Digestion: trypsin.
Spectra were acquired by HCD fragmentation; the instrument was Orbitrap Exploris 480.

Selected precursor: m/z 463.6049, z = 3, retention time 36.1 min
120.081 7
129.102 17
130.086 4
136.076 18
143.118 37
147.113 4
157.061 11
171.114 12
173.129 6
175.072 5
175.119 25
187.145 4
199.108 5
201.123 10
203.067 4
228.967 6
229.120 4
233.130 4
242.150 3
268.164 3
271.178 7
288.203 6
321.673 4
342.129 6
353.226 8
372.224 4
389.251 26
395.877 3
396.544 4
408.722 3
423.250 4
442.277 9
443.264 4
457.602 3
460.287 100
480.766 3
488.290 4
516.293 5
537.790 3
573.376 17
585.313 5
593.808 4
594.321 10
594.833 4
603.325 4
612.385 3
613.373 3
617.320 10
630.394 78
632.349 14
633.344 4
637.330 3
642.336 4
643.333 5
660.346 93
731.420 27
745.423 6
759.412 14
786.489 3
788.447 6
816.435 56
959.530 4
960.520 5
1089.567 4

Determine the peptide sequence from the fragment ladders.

The 3+ precursor at m/z 463.6049 corresponds to a neutral mass of 1387.793 Da.

Reading the y ions from the C-terminus, with water plus a proton (19.018) as the start:
y1 175.119: +156.101 = R
y2 288.203: +113.084 = L/I
y3 389.251: +101.048 = T
y4 460.287: +71.036 = A
y5 573.376: +113.089 = L/I
y6 630.394: +57.018 = G
y? 786.489: +156.095 = a gap, perhaps R, or G + V
Last y -> MH+ (whole peptide): 602.31 = a stretch that the mass alone does not identify

We read the b series from the N-terminus, starting from a proton (1.007):
b? 353.226: +352.219 = a stretch that the mass alone does not identify
b? 516.293: +163.067 = Y
b? 603.325: +87.032 = S
b? 660.346: +57.021 = G
b? 759.412: +99.066 = V
b? 816.435: +57.023 = G

Result: <352.219>YSGVGLATLR, incomplete where a mass is shown. Each L may be isoleucine.

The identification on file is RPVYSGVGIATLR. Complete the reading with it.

Gap 352.219 -> RPV (352.222)
Total: 1387.794 Da calculated, 1387.793 Da from the precursor.

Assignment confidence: high, 99%
Peak labels:
460.287 y4
660.346 b6
630.394 y6
816.435 b8
143.118 internal GI-CO
731.420 a7
389.251 y3
175.119 y1
136.076 imm(Y)
573.376 y5
759.412 b7
632.349 a6
171.114 internal GI
442.277 y4-H2O
353.226 b3
271.178 y2-NH3
288.203 y2
516.293 b4
585.313 b5-H2O
321.673 b6-H2O^2+
603.325 b5
372.224 y3-NH3
443.264 y4-NH3
642.336 b6-H2O
457.602 prec-H2O^3+
242.150 internal GIA
408.722 b8^2+
612.385 y6-H2O
613.373 y6-NH3
786.489 y8